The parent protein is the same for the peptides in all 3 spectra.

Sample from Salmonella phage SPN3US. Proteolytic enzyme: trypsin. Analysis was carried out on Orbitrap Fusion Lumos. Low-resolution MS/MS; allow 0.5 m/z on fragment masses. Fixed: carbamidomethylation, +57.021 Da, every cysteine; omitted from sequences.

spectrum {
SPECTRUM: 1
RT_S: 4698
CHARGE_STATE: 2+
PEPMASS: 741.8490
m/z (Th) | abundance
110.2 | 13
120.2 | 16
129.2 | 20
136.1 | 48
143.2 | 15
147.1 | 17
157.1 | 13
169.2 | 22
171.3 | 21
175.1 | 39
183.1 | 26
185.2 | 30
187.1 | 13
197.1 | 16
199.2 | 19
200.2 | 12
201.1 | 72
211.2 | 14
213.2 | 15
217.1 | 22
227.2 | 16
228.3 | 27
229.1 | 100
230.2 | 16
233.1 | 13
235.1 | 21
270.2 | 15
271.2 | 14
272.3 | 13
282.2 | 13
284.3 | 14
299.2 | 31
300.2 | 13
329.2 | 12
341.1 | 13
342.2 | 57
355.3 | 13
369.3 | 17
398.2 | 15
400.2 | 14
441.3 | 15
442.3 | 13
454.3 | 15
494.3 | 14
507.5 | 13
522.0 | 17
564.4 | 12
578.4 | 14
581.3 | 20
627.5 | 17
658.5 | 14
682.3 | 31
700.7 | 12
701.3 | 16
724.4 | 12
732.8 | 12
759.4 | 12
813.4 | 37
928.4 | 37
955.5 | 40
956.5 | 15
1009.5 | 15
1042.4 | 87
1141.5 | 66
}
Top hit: DLIVNDMTSGFDR
Probability correct: 99%
Fragment ions: 120.2 F immonium, 157.1 y1-H2O, 175.1 y1, 201.1 a2, 211.2 b2-H2O, 229.1 b2, 342.2 b3, 441.3 b4, 494.3 y4, 522.0 y9^2, 581.3 y5, 682.3 y6, 732.8 parent-H2O^2, 813.4 y7, 928.4 y8, 1042.4 y9, 1141.5 y10

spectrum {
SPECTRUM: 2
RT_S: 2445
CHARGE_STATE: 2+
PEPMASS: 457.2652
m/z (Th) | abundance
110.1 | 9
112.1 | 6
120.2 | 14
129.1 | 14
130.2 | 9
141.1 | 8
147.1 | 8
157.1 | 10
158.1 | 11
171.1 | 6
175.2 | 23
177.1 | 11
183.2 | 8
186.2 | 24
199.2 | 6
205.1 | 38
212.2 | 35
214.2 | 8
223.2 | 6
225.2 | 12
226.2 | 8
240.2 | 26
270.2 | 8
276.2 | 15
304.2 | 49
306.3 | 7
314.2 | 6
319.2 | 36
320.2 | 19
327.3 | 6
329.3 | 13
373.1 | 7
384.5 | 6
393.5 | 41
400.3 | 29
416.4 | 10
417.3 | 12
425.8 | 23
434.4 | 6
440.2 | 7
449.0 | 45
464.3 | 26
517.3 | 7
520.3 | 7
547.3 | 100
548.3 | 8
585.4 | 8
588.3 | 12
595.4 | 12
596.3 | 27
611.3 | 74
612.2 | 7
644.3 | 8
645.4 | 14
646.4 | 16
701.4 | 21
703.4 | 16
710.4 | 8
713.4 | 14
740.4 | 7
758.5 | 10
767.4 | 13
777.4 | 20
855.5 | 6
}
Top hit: RLPIDGSR
Probability correct: 99%
Fragment ions: 129.1 a1, 157.1 y1-H2O, 158.1 y1-NH3, 175.2 y1, 270.2 b2, 319.2 y3, 434.4 y4, 547.3 y5, 548.3 y5 M+1, 595.4 b5, 644.3 y6, 740.4 y7-NH3

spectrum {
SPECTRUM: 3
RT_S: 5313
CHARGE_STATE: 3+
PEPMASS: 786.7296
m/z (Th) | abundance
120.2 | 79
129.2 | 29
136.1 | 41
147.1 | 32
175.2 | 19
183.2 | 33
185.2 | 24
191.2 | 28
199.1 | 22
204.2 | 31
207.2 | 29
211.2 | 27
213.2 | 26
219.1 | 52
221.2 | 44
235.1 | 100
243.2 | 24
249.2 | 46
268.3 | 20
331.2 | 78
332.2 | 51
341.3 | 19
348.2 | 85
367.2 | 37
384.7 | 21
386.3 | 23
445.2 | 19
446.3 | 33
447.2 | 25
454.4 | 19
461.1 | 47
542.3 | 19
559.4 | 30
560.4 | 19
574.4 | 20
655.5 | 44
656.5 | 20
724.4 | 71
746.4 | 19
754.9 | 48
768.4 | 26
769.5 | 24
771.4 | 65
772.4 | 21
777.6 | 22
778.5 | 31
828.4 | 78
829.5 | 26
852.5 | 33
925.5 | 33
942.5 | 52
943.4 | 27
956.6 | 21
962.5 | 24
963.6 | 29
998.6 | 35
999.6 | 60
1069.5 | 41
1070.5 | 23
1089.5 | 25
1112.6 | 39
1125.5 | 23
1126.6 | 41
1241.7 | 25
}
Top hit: LPPTM(+15.99)VIDDAVTFNGPDIDGVR
Probability correct: 99%
Fragment ions: 120.2 F immonium, 175.2 y1, 183.2 a2, 211.2 b2, 331.2 y3, 386.3 y7^2, 446.3 y4, 542.3 y5-NH3, 559.4 y5, 655.5 b6, 656.5 b6 M+1, 768.4 b7, 771.4 y7, 772.4 y7 M+1, 828.4 y8, 829.5 y8 M+1, 852.5 y16^2, 942.5 y9, 943.4 y9 M+1, 998.6 b9, 1069.5 b10, 1070.5 b10 M+1, 1089.5 y10

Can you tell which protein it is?
Putative virion structural protein 26 (SPN3US_0259, G5DF02).

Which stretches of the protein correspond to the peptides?
DLIVNDMTSGFDR (38-50), LPPTMVIDDAVTFNGPDIDGVR (98-119), RLPIDGSR (257-264).

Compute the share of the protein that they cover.
43 of its 547 residues (8%).